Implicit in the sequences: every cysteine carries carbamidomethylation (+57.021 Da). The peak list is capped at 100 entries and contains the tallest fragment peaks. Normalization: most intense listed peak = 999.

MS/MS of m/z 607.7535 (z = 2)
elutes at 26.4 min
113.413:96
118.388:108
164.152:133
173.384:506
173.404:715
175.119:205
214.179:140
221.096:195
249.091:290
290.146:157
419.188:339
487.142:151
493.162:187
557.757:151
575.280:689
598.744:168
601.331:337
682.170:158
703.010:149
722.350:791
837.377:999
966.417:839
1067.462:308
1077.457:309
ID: M(ox)TEDFGVEDR
Posterior probability: 99%
Precursor error: +0.3 ppm
Bond coverage: 8 of 9
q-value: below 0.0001
Protein's organism: Ferrimicrobium acidiphilum
Order not fixed by the main ion series: G6-V7
Fragment matches: 175.119 = y1; 221.096 = a2; 249.091 = b2; 290.146 = y2; 419.188 = y3; 493.162 = b4; 575.280 = y5; 598.744 = precursor-H2O++; 722.350 = y6; 837.377 = y7; 966.417 = y8; 1067.462 = y9

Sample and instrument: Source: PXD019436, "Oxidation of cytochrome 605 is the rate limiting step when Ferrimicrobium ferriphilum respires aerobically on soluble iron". The sample comes from Ferrimicrobium acidiphilum DSM 19497. Recorded for this sample: run type: fraction series; strain: DSM 19497; material: cells; fraction: basic reverse phase fraction 02. Protease for the digest: trypsin. Fragment spectra were generated by HCD and measured on Orbitrap Fusion.